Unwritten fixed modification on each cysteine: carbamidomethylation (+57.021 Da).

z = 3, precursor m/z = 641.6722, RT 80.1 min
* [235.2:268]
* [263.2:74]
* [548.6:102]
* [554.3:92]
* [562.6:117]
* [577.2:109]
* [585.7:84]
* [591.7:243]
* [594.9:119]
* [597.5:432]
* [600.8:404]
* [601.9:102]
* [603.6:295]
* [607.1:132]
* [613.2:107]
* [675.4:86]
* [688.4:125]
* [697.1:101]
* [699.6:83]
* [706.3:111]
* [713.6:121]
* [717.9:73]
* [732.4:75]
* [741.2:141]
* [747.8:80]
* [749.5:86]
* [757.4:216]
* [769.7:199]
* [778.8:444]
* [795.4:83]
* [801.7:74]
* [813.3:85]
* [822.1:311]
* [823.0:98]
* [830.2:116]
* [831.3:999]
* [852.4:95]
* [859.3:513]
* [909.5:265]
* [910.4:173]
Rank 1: DFYQKLGFKKVASFGTS
Match probability: 99%
Formula: C91H135N21O25
Monoisotopic mass: 1921.9938 Da
Error: +0.5 ppm
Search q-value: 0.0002
From protein: ATP-dependent 6-phosphofructokinase (pfk1, O42938)
Residues: 27-43
Organism: Schizosaccharomyces pombe
Measured neutral mass: 1921.995 Da
Order not fixed by the main ion series: Q4-L6, F8-A12, S13-G15
Identified fragments:
  831.3 y15(2+)
  859.3 b15(2+)
  603.6 y16(3+)
  235.2 a2
  909.5 b16(2+)
  713.6 b12(2+)
  852.4 b7
  749.5 y14(2+)
  795.4 b6
  747.8 b13-H2O(2+)
  263.2 b2

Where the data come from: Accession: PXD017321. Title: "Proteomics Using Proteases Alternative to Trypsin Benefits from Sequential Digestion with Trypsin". Sample origin: Schizosaccharomyces pombe OY26. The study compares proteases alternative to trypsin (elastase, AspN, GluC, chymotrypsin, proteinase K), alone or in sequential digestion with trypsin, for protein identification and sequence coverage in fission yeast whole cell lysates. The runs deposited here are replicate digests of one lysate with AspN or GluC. Experimental condition: strain: oy26; material: whole cell lysate; extract: in-gel digest with AspN. The digesting enzyme was Asp-N. MS instrument: LTQ Orbitrap Elite | fragmentation: CID. Low-resolution MS/MS; allow 0.5 m/z on fragment masses.